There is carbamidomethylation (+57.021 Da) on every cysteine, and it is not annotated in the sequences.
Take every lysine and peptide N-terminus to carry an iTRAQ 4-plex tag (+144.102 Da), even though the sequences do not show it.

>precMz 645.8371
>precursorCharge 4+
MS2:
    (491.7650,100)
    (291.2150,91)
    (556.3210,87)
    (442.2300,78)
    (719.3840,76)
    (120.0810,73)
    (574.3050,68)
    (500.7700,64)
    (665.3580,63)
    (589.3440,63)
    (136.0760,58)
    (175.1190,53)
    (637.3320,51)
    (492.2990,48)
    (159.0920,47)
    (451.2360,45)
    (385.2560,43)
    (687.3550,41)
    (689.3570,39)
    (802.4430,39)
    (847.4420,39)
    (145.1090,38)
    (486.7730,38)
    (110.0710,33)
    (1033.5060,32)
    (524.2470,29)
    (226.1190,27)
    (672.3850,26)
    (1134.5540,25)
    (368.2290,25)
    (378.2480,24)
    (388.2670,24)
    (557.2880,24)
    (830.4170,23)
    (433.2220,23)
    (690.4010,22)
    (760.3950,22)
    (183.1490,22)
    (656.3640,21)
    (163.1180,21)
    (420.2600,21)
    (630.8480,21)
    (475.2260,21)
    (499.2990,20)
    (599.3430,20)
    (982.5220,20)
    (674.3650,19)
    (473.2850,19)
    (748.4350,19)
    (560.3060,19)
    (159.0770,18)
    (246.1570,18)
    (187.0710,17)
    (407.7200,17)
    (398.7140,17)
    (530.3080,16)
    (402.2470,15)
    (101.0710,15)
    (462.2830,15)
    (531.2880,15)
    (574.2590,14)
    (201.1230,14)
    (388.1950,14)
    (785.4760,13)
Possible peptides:
1. FQHVGTSVFLSVTGEQYGNPIR [99%]
PTMs: only the fixed ones | Formula: C114[13C]3H178N31[15N]O34 | Error: -2.4 ppm | Backbone bonds with an ion: 15 of 21 | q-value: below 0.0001 | Order not shown by the fragments: F1-V4, G5-T6, G14-E15, P20-I21
Peak annotations:
m/z 491.7650: b8-H2O++
m/z 556.3210: y5+
m/z 442.2300: b7-H2O++
m/z 719.3840: y6+
m/z 120.0810: immonium F
m/z 574.3050: b9++
m/z 500.7700: b8++
m/z 665.3580: b11-H2O++
m/z 136.0760: immonium Y
m/z 175.1190: y1+
m/z 451.2360: b7++
m/z 385.2560: y3+
m/z 847.4420: y7+
m/z 145.1090: tag ion
m/z 110.0710: immonium H
m/z 1033.5060: y9+
m/z 1134.5540: y10+
m/z 368.2290: y3-NH3+
m/z 830.4170: y7-NH3+
m/z 656.3640: b4+
m/z 630.8480: b10++
m/z 499.2990: y4+
m/z 982.5220: b8-H2O+
m/z 674.3650: b11++
m/z 159.0770: internal-GT
m/z 187.0710: internal-GE
m/z 407.7200: b6++
m/z 398.7140: b6-H2O++
m/z 101.0710: immonium Q
m/z 201.1230: internal-LS

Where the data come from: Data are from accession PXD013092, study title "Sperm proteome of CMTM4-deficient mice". Source species: Mus musculus. The proteins had been digested by trypsin. Instrument used: Q Exactive.